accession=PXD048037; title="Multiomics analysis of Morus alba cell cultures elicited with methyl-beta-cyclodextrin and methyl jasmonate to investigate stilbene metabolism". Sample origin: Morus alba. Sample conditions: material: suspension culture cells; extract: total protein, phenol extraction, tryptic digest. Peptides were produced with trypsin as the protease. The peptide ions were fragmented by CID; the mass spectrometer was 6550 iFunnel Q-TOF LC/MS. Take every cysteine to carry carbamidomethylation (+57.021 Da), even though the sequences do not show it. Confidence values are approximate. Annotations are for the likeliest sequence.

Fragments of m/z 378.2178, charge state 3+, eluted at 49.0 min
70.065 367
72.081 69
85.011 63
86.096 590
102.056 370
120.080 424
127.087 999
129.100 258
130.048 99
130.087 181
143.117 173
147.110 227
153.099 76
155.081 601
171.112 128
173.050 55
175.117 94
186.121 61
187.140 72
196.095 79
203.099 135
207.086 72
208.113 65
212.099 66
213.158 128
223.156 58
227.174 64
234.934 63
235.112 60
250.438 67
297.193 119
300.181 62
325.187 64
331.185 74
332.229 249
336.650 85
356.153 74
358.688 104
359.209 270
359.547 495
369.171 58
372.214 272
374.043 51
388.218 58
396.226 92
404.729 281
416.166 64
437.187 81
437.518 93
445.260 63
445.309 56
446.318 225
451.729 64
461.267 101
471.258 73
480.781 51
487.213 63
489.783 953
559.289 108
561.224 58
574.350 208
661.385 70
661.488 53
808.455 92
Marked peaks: {"70.065": "imm(P)", "86.096": "imm(L/I)", "120.080": "imm(F)", "127.087": "a2+", "129.100": "y1-H2O+", "130.087": "y1-NH3+", "143.117": "int(GL-CO)", "147.110": "y1+", "155.081": "b2+", "171.112": "int(GL)", "186.121": "int(GK)", "212.099": "b3+", "223.156": "y4++", "297.193": "a4+", "325.187": "b4+", "332.229": "y3+", "359.209": "y10+++", "372.214": "prec-H2O+++", "396.226": "y7-NH3++", "404.729": "y7++", "445.309": "y4+", "461.267": "y8++", "480.781": "y9-H2O++", "489.783": "y9++", "559.289": "b6+", "574.350": "y5+", "661.385": "y6+", "808.455": "y7+"}
Sequence: GPGLFSEIGKK
Assignment confidence: very high
Modifications: none | Calculated mass: 1131.6288 Da | Error: +2.4 ppm | Explained intensity: 67% | Bonds covered: 9 of 10 | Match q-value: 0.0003 | Protein: Mitochondrial outer membrane protein porin 2 (L484_009397, W9RIY9) | Protein positions: 4-14 | Order taken from the database: G9-K10